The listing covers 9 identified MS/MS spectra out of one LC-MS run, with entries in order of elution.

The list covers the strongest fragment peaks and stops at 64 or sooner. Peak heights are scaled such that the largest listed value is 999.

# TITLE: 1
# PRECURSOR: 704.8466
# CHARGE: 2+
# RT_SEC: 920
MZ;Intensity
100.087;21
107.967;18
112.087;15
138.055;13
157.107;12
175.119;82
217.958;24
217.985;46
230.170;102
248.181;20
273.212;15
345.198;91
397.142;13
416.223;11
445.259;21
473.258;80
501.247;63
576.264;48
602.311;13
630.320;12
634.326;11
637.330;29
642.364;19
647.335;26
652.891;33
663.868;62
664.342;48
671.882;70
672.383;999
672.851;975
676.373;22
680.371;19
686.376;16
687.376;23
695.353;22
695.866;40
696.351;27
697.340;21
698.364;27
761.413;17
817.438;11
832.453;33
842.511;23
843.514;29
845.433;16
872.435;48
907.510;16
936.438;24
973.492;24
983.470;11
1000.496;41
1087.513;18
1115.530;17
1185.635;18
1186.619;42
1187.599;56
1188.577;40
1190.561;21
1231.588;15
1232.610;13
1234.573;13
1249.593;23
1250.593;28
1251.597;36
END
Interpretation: [TMT6plex]-DQPQFQNM[Oxidation]R
Match probability: 0.90
Peak assignments:
* 672.851 = precursor-CH4SO++
* 230.170 = cleaved tag
* 345.198 = b1
* 175.119 = y1
* 473.258 = b2
* 872.435 = y7-CH4SO
* 1000.496 = y8-CH4SO
* 698.364 = b4
* 973.492 = b6
* 936.438 = y7
* 445.259 = a2
* 845.433 = b5
* 112.087 = immonium R-NH3
* 1234.573 = b8
* 157.107 = y1-H2O
* 817.438 = a5

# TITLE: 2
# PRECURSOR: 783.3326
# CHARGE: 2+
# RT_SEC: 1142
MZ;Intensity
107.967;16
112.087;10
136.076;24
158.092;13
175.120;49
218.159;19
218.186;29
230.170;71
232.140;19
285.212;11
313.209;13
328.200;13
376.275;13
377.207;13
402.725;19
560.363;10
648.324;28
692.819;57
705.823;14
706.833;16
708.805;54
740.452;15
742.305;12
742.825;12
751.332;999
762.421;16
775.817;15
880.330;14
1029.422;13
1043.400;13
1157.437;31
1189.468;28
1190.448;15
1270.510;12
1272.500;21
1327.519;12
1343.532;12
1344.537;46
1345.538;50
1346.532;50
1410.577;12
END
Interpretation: [TMT6plex]-M[Oxidation]C[Carbamidomethyl]C[Carbamidomethyl]C[Carbamidomethyl]SYNIGR
Match probability: 0.90
Peak assignments:
* 751.332 = precursor-CH4SO++
* 230.170 = cleaved tag
* 175.120 = y1
* 1157.437 = b7-CH4SO
* 1189.468 = y9
* 136.076 = immonium Y
* 232.140 = y2
* 880.330 = b5-CH4SO
* 1043.400 = b6-CH4SO
* 158.092 = y1-NH3
* 377.207 = b1
* 1029.422 = y8
* 328.200 = y3-NH3
* 112.087 = immonium R-NH3

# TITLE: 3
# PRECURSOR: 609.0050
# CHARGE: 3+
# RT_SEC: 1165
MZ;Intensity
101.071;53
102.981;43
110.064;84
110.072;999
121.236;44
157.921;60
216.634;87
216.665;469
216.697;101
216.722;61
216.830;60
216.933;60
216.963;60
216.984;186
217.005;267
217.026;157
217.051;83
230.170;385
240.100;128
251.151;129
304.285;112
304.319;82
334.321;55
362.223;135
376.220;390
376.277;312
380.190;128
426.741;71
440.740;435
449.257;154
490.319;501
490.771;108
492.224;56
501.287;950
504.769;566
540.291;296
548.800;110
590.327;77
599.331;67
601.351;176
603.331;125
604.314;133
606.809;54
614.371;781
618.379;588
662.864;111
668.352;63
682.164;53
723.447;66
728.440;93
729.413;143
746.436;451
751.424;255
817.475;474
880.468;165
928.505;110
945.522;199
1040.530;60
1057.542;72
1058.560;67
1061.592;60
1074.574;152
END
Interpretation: [TMT6plex]-GVDLHEQAQQNK[TMT6plex]
Match probability: 0.99
Peak assignments:
* 110.072 = immonium H
* 501.287 = b3
* 614.371 = b4
* 618.379 = y3
* 504.769 = b7++
* 490.319 = y2
* 817.475 = y5
* 746.436 = y4
* 440.740 = b6++
* 376.220 = b5++
* 230.170 = cleaved tag
* 376.277 = y1
* 540.291 = b8++
* 751.424 = b5
* 945.522 = y6
* 601.351 = y3-NH3
* 880.468 = b6
* 1074.574 = y7
* 729.413 = y4-NH3
* 604.314 = b9++
* 251.151 = LH internal
* 603.331 = precursor-NH3+++
* 662.864 = y9++
* 928.505 = y6-NH3
* 1057.542 = y7-NH3
* 668.352 = b10++
* 101.071 = immonium Q

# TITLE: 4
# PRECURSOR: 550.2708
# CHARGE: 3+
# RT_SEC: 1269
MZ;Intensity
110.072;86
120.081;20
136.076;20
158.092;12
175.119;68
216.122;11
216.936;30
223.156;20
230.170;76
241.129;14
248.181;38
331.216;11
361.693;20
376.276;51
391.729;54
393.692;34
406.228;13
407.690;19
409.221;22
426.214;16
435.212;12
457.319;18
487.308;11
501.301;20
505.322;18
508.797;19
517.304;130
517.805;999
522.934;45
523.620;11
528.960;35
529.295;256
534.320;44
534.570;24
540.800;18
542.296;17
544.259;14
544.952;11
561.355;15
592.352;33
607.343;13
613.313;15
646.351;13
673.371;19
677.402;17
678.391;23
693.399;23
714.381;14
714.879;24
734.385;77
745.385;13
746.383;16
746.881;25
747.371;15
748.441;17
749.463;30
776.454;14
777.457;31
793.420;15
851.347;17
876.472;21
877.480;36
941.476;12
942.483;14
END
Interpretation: [TMT6plex]-NEM[Oxidation]GHTPLDYAR
Match probability: 0.90
Peak assignments:
* 110.072 = immonium H
* 734.385 = y6
* 230.170 = cleaved tag
* 175.119 = y1
* 409.221 = y3
* 136.076 = immonium Y
* 407.690 = b5++
* 613.313 = b4-CH4SO
* 544.259 = precursor-H2O+++
* 158.092 = y1-NH3

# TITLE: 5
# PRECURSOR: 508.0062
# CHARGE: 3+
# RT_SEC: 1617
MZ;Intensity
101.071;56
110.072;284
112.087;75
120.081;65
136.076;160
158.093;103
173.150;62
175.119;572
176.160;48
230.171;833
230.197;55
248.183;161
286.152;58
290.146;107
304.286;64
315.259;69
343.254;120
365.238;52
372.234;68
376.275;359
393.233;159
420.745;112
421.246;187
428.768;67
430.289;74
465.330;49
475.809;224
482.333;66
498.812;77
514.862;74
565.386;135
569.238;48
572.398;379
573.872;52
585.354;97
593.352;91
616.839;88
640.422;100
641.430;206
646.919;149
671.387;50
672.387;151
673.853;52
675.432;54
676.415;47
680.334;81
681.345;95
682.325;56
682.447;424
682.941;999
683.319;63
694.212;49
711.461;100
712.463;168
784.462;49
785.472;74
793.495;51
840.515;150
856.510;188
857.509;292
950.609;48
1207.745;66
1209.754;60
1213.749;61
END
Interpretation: [TMT6plex]-YTVK[TMT6plex]PVK[TMT6plex]
Match probability: 0.99
Peak assignments:
* 230.171 = cleaved tag
* 572.398 = y3
* 376.275 = y1
* 475.809 = b4++
* 136.076 = immonium Y
* 393.233 = b1
* 565.386 = y6++
* 593.352 = b3
* 514.862 = y5++
* 365.238 = a1
* 573.872 = b6++
* 465.330 = y4++
* 950.609 = b4

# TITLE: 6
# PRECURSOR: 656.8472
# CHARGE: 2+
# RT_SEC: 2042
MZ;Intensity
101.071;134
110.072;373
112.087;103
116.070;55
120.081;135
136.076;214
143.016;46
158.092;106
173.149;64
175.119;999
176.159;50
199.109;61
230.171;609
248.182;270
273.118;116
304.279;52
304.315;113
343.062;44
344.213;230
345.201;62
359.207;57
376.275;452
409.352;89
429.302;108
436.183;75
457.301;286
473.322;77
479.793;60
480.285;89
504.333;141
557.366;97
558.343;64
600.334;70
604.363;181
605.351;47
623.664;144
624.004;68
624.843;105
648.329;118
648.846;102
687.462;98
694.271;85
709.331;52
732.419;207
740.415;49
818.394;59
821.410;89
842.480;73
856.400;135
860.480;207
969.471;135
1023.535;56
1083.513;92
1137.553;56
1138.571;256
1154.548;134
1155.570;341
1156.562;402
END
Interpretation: [TMT6plex]-NLFQQYDR
Match probability: 0.99
Peak assignments:
* 175.119 = y1
* 230.171 = cleaved tag
* 457.301 = b2
* 1138.571 = b7
* 344.213 = b1
* 136.076 = immonium Y
* 860.480 = b5
* 732.419 = b4
* 604.363 = b3
* 120.081 = immonium F
* 969.471 = y7
* 856.400 = y6
* 101.071 = immonium Q
* 648.329 = precursor-NH3++
* 273.118 = y2-NH3
* 429.302 = a2
* 158.092 = y1-NH3
* 112.087 = immonium R-NH3
* 436.183 = y3-NH3
* 842.480 = b5-H2O
* 1023.535 = b6
* 709.331 = y5

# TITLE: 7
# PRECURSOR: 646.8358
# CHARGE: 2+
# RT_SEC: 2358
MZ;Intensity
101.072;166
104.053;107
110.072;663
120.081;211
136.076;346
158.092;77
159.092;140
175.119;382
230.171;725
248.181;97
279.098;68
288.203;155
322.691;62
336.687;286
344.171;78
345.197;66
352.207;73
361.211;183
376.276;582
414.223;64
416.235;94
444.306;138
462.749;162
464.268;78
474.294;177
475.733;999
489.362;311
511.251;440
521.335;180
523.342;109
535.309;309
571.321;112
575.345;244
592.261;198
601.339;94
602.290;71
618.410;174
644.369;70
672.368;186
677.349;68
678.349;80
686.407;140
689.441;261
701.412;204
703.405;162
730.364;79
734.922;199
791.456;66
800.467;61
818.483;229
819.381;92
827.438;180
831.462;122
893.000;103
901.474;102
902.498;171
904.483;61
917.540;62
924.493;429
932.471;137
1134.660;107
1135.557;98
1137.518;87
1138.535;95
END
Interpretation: [TMT6plex]-SC[Carbamidomethyl]DLGGLWR
Match probability: 0.90
Peak assignments:
* 230.171 = cleaved tag
* 175.119 = y1
* 701.412 = y6
* 592.261 = b3
* 159.092 = immonium W
* 932.471 = b7
* 819.381 = b6
* 344.171 = y2-NH3
* 158.092 = y1-NH3
* 904.483 = a7

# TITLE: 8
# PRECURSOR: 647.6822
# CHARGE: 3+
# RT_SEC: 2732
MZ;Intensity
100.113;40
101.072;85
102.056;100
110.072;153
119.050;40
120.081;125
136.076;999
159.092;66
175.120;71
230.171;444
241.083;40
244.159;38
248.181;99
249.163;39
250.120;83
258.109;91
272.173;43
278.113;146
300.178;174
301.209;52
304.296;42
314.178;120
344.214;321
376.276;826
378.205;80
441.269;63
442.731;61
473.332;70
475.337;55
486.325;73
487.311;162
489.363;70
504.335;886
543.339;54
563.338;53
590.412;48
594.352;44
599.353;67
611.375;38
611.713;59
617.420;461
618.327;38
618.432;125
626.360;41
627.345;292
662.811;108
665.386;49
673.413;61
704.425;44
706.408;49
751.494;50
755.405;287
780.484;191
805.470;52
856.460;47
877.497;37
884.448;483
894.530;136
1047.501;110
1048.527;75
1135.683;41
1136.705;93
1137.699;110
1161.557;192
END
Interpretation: [TMT6plex]-NPWQEYNYLQK[TMT6plex]
Match probability: 0.99
Peak assignments:
* 136.076 = immonium Y
* 504.335 = y2
* 376.276 = y1
* 884.448 = b5
* 617.420 = y3
* 230.171 = cleaved tag
* 344.214 = b1
* 627.345 = b3
* 755.405 = b4
* 1161.557 = b7
* 780.484 = y4
* 487.311 = y2-NH3
* 278.113 = YN internal
* 894.530 = y5
* 102.056 = immonium E
* 258.109 = QE internal
* 101.072 = immonium Q
* 250.120 = YN-CO internal
* 486.325 = y2-H2O
* 599.353 = a3
* 159.092 = immonium W
* 441.269 = b2
* 244.159 = y2-NH3++
* 877.497 = y5-NH3

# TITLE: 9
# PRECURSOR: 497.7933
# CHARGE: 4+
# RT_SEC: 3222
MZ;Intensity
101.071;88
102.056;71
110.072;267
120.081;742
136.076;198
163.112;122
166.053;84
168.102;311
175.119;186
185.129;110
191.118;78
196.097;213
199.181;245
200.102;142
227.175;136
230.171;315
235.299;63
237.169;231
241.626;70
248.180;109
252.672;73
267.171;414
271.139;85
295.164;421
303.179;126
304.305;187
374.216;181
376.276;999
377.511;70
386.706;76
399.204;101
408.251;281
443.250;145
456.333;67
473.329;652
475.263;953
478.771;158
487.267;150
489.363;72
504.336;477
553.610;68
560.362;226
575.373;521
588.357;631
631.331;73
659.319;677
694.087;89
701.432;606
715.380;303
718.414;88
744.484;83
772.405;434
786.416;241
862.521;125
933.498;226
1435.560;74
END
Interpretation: [TMT6plex]-DDGAAILAAVSSIAQK[TMT6plex]
Match probability: 0.90
Peak assignments:
* 376.276 = y1
* 659.319 = b5
* 575.373 = y3
* 504.336 = y2
* 772.405 = b6
* 230.171 = cleaved tag
* 200.102 = GAA internal
* 862.521 = y6
* 101.071 = immonium Q
* 252.672 = y2++

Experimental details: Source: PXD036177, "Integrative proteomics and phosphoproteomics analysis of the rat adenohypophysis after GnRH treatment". The sample was obtained from Rattus norvegicus. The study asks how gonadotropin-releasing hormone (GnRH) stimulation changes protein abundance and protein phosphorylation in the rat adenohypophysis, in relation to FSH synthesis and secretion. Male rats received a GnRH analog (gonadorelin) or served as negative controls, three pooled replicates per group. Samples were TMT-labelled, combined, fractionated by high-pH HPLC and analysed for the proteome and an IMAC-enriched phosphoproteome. Experimental condition: material: adenohypophysis; multiplexed conditions: negative control and GnRH (gonadorelin) treated. Proteins were cut into peptides with trypsin. Note that the data were acquired on Q Exactive HF with HCD fragmentation.